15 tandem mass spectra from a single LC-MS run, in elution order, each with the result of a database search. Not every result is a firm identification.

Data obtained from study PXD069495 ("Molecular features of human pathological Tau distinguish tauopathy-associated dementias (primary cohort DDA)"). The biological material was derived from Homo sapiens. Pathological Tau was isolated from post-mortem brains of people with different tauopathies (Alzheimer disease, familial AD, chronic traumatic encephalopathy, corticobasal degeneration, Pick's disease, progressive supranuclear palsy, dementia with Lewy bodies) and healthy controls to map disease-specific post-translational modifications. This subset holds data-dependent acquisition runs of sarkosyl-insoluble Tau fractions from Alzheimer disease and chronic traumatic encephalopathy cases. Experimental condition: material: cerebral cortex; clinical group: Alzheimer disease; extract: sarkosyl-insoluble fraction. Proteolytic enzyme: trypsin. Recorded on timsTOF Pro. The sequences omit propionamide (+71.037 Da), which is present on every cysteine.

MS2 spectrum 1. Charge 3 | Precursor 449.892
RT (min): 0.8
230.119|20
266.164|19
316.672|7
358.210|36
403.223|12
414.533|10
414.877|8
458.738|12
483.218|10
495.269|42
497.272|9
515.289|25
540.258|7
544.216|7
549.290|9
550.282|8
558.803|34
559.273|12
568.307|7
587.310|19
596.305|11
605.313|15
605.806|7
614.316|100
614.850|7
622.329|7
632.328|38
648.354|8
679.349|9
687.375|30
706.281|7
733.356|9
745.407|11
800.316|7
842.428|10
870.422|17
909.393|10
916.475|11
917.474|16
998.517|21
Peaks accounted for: 358.210 = y4, 495.269 = y5 +H, 632.328 = y6 +H, 316.672 = y6²⁺, 745.407 = y7 +I, 916.475 = y9 +GN, 458.738 = y9²⁺, 515.289 = y10²⁺ +L, 558.803 = y11²⁺ +S, 587.310 = y12²⁺ +G, 842.428 = y8-NH3, 550.282 = y11-NH3²⁺, 403.223 = internal HHK
Peptide matches:
* CGSLGNIHHKPGG | 0.99
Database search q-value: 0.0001
Termini: one end was not made by the enzyme
Residues the ladder does not order: G5-N6, K10-G13

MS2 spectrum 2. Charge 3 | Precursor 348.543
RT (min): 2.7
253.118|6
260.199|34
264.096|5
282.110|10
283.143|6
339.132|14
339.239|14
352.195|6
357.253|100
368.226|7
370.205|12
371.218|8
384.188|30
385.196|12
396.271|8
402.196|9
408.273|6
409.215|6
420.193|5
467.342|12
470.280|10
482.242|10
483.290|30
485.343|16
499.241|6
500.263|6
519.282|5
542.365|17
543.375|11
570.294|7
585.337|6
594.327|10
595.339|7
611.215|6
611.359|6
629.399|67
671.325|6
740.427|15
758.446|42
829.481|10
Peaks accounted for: 260.199 = y2 +LK, 357.253 = y3 +P, 485.343 = y4 +K, 542.365 = y5 +G, 629.399 = y6 +S, 758.446 = y7 +E, 829.481 = y8 +A, 339.239 = y3-H2O, 740.427 = y7-H2O
Peptide matches:
* ITAESGKPLK | 0.99
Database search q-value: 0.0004
Termini: one end was not made by the enzyme
Residues the ladder does not order: I1-T2, L9-K10

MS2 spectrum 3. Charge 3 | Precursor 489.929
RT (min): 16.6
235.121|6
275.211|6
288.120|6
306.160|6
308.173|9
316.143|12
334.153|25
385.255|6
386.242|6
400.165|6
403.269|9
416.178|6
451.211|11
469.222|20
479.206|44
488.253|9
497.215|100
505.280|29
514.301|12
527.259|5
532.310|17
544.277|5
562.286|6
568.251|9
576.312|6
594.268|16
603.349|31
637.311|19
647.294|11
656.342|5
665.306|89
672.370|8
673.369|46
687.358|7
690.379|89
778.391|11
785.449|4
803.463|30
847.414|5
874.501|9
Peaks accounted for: 603.349 = y5, 690.379 = y6 +S, 803.463 = y7 +I, 665.306 = b6, 778.391 = b7 +I, 672.370 = y6-H2O, 785.449 = y7-H2O, 647.294 = b6-H2O, 847.414 = b8-H2O
Peptide matches:
* VTSTEFISLRIDS | 0.85
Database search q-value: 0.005
Termini: one end was not made by the enzyme
Residues the ladder does not order: V1-F6, L9-S13

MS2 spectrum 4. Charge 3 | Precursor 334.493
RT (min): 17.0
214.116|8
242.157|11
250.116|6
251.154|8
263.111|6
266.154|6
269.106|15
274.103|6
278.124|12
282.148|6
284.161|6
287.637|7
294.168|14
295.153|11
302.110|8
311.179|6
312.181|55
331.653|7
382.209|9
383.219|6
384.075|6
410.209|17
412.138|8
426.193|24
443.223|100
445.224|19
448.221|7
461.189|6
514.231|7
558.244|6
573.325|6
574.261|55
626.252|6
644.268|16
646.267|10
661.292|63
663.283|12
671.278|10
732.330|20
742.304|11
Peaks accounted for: 312.181 = y2 +HR, 443.223 = y3 +M, 574.261 = y4 +M, 287.637 = y4²⁺, 661.292 = y5 +S, 732.330 = y6 +A, 294.168 = y2-H2O, 295.153 = y2-NH3, 426.193 = y3-NH3, 644.268 = y5-NH3, 410.209 = b5-H2O, 269.106 = internal MH
Peptide matches:
* ST[Dehydrated]VASMMHR | 0.55
* S[Dehydrated]TVASMMHR | 0.35

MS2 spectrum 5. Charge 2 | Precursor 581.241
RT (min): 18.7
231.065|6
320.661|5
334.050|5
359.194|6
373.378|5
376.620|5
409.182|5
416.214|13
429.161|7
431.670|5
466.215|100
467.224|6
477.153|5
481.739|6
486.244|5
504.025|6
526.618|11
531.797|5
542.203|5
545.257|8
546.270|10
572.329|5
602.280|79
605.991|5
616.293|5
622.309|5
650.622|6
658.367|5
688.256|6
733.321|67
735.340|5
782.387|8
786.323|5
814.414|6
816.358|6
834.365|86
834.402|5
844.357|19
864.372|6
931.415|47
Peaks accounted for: 359.194 = y3 +PDK, 416.214 = y4 +G, 545.257 = y5 +E, 602.280 = y6 +G, 733.321 = y7 +M, 834.365 = y8 +T, 931.415 = y9 +P, 466.215 = y9²⁺, 231.065 = b2 +DD, 429.161 = b4 +PT, 816.358 = y8-H2O
Peptide matches:
* DDPTMGEGPDK | 0.99
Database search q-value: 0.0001
Termini: one end was not made by the enzyme
Residues the ladder does not order: P9-K11

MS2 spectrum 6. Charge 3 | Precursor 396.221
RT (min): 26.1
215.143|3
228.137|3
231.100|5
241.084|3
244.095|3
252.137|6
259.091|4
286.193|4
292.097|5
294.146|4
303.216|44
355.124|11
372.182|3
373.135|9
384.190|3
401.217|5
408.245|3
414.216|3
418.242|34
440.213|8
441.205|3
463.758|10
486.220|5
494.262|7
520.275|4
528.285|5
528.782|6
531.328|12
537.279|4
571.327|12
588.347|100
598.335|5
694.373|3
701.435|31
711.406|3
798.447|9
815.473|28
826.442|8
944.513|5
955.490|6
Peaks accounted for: 303.216 = y2 +KR, 418.242 = y3 +D, 531.328 = y4 +I, 588.347 = y5 +G, 701.435 = y6 +L, 815.473 = y7 +N, 408.245 = y7²⁺, 944.513 = y8 +E, 537.279 = y9²⁺ +E, 372.182 = b3 +LEE, 486.220 = b4 +N, 401.217 = y3-NH3, 571.327 = y5-NH3, 798.447 = y7-NH3, 463.758 = y8-H2O²⁺, 528.285 = y9-H2O²⁺, 215.143 = a2, 228.137 = internal NL, 231.100 = internal EE-CO, 241.084 = internal EE-H2O, 244.095 = internal EN, 259.091 = internal EE, 355.124 = internal EEN-H2O, 373.135 = internal EEN, 528.782 = y9-H2O²⁺ 13C
Peptide matches:
* LEENLGIDKR | 0.99
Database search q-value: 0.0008
Termini: one end was not made by the enzyme
Residues the ladder does not order: K9-R10

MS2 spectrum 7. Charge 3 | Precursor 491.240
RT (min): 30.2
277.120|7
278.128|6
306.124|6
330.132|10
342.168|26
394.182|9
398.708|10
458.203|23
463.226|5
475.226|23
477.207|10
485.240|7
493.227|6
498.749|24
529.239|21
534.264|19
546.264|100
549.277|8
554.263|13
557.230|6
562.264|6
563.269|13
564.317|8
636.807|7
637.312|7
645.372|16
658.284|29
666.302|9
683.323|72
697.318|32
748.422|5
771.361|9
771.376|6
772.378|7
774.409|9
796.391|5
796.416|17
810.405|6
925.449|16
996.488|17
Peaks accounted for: 475.226 = y4, 546.264 = y5 +A, 683.323 = y6 +H, 342.168 = y6²⁺, 796.416 = y7 +L, 398.708 = y7²⁺, 925.449 = y8 +E, 463.226 = y8²⁺, 996.488 = y9 +A, 498.749 = y9²⁺, 563.269 = y10²⁺ +E, 636.807 = y11²⁺ +F, 666.302 = y6-NH3, 554.263 = y10-H2O²⁺, 458.203 = b4-H2O, 529.239 = b5-H2O, 658.284 = b6-H2O, 771.361 = b7-H2O, 485.240 = parent-H2O³⁺, 277.120 = internal FE, 330.132 = internal EAE, 394.182 = internal HANA, 637.312 = y11²⁺ 13C
Peptide matches:
* QAFEAELHANADR | 0.99
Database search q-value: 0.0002
Termini: one end was not made by the enzyme
Residues the ladder does not order: Q1-A2, N10-R13

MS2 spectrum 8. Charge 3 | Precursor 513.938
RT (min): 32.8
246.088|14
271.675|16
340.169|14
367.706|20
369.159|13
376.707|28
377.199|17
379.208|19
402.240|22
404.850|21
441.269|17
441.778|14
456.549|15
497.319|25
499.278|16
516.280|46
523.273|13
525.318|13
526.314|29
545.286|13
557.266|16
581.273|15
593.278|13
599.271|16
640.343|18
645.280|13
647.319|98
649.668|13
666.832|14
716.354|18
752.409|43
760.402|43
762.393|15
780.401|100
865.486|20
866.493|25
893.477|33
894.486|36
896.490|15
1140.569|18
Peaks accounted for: 402.240 = y4, 516.280 = y5 +N, 647.319 = y6 +M, 760.402 = y7 +I, 525.318 = b5, 640.343 = b6 +D, 780.401 = b8 +S[Dehydrated]A, 893.477 = b9 +I, 762.393 = b8-H2O, 497.319 = a5, 752.409 = a8, 865.486 = a9, 894.486 = b9 13C
Peptide matches:
* RPISADS[Dehydrated]AIMNPASK | 0.40

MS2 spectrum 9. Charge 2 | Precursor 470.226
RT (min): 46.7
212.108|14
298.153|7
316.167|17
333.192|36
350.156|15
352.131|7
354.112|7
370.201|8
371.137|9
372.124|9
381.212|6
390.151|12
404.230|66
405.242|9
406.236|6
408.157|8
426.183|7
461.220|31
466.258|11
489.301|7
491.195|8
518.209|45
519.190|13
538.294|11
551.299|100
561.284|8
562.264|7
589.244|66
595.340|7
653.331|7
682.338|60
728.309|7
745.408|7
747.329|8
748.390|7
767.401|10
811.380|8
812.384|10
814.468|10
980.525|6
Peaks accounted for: 333.192 = y2 +WK, 404.230 = y3 +A, 551.299 = y4 +F, 682.338 = y5 +M, 811.380 = y6 +E, 316.167 = y2-NH3, 371.137 = b3-H2O, 372.124 = b3-NH3, 518.209 = b4-H2O, 519.190 = b4-NH3, 589.244 = b5-H2O, 461.220 = parent-H2O²⁺, 350.156 = internal MFA, 390.151 = internal EMF-H2O, 408.157 = internal EMF
Peptide matches:
* QEMFAWK | 0.99
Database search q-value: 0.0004
Termini: one end was not made by the enzyme
Residues the ladder does not order: W6-K7

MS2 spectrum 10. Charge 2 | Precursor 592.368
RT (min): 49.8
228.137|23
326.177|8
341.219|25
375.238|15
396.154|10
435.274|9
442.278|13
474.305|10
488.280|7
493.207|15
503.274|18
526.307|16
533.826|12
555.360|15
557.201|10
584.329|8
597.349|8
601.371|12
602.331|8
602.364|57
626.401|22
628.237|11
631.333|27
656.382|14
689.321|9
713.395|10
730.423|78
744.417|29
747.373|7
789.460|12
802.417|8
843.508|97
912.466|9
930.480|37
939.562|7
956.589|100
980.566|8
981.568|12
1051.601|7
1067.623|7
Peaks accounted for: 375.238 = y3 +TVR, 474.305 = y4 +V, 602.364 = y5 +Q, 730.423 = y6 +Q, 843.508 = y7 +L, 956.589 = y8 +I, 228.137 = b2 +VQ, 341.219 = b3 +I, 713.395 = y6-NH3, 939.562 = y8-NH3, 1067.623 = y9-NH3, 533.826 = y9-H2O²⁺
Peptide matches:
* VQILQQVTVR | 0.99
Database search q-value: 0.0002
Termini: one end was not made by the enzyme
Residues the ladder does not order: V1-Q2, T8-R10

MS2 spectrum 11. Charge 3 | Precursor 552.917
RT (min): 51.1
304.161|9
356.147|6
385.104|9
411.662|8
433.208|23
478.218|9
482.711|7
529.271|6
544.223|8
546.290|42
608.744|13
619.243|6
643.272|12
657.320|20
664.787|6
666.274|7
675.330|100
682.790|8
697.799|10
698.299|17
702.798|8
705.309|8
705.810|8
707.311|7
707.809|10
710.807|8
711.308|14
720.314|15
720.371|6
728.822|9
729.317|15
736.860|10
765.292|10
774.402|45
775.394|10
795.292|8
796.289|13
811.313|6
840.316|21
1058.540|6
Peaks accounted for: 304.161 = y2 +ER, 433.208 = y3 +E, 546.290 = y4 +I, 675.330 = y5 +E, 774.402 = y6 +V, 664.787 = y11²⁺, 728.822 = y12²⁺ +Q, 529.271 = y4-NH3, 657.320 = y5-H2O, 729.317 = y12²⁺ 13C
Peptide matches:
* TVQIEASTVEIEER with an iron(III) ion in place of three protons (+52.911 Da); the site is not settled | 0.90

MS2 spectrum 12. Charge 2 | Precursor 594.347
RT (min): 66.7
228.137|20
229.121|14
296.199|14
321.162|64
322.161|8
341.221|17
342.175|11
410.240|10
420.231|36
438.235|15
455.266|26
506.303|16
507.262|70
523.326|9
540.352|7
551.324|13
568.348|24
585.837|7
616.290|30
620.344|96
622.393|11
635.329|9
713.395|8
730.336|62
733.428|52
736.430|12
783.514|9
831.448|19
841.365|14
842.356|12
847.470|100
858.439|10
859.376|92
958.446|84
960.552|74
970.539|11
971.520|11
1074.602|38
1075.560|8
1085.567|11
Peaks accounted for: 321.162 = y2 +CK, 420.231 = y3 +V, 507.262 = y4 +S, 620.344 = y5 +L, 733.428 = y6 +I, 847.470 = y7 +N, 960.552 = y8 +I, 1074.602 = y9 +N, 228.137 = b2 +IN, 341.221 = b3 +I, 455.266 = b4 +N, 568.348 = b5 +I, 438.235 = b4-NH3, 551.324 = b5-NH3, 540.352 = a5, 585.837 = parent-NH3²⁺
Peptide matches:
* ININILSVCK | 0.99
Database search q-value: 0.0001
Termini: one end was not made by the enzyme
Residues the ladder does not order: C9-K10

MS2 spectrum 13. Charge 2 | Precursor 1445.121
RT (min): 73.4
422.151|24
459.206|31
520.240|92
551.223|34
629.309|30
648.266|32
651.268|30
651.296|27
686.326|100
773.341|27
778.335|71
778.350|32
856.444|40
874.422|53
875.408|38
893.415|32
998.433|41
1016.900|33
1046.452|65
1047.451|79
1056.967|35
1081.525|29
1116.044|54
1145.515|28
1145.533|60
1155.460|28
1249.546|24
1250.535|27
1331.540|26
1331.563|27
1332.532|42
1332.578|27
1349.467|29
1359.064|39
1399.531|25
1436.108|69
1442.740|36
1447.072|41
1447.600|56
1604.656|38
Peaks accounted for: 629.309 = y4, 686.326 = y5 +G, 874.422 = y7 +TS, 1046.452 = y9 +GD, 1145.515 = y10 +V, 1249.546 = y22²⁺, 520.240 = b4, 778.335 = b6 +EE, 893.415 = y16-H2O²⁺, 1047.451 = y19-NH3²⁺, 1155.460 = b10-NH3, 1436.108 = parent-NH3²⁺
Peptide matches:
* QVYEEEYGSSLEDDVVGDTSGYYQR picked at isotope +1 | 0.45

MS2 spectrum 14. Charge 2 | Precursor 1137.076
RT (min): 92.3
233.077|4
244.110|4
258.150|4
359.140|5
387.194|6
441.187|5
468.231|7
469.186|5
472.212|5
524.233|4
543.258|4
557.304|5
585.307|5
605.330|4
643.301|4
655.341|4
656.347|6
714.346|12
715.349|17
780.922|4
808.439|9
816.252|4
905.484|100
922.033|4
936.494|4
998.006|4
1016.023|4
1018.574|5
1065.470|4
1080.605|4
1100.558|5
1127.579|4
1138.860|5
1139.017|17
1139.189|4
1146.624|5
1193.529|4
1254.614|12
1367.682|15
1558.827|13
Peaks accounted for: 387.194 = y3 +PRD, 808.439 = y7, 905.484 = y8 +P, 1018.574 = y9 +I, 1146.624 = y10 +Q, 1558.827 = y14, 585.307 = b5, 714.346 = b6 +E, 1254.614 = b11, 1367.682 = b12 +I, 468.231 = b4-H2O, 1127.579 = parent-H2O²⁺, 244.110 = internal WG, 715.349 = b6 13C
Peptide matches:
* EIWGVEPSDLQIPPPNIPRD picked at isotope +1 | 0.90
Residues the ladder does not order: E1-V5, P7-L10, P14-I17, P18-D20

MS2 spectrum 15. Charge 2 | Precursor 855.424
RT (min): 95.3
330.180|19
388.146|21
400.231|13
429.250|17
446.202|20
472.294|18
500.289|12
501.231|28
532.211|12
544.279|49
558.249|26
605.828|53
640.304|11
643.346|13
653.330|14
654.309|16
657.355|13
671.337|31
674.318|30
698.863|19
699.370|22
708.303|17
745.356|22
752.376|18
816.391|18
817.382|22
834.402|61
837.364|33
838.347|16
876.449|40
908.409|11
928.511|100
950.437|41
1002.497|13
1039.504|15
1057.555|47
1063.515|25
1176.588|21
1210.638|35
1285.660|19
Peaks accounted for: 876.449 = y8, 1039.504 = y9 +Y, 388.146 = b4, 501.231 = b5 +L, 558.249 = b6 +G, 671.337 = b7 +L, 834.402 = b8 +Y, 1002.497 = b10 +PA, 653.330 = b7-H2O, 654.309 = b7-NH3, 816.391 = b8-H2O, 817.382 = b8-NH3, 643.346 = a7, 446.202 = internal YPAN, 674.318 = internal PANYVE
Peptide matches:
* DSGQLGLYPANYVEAI | 0.90
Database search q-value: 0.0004
Termini: one end was not made by the enzyme
Residues the ladder does not order: D1-Q4, P9-A10, N11-I16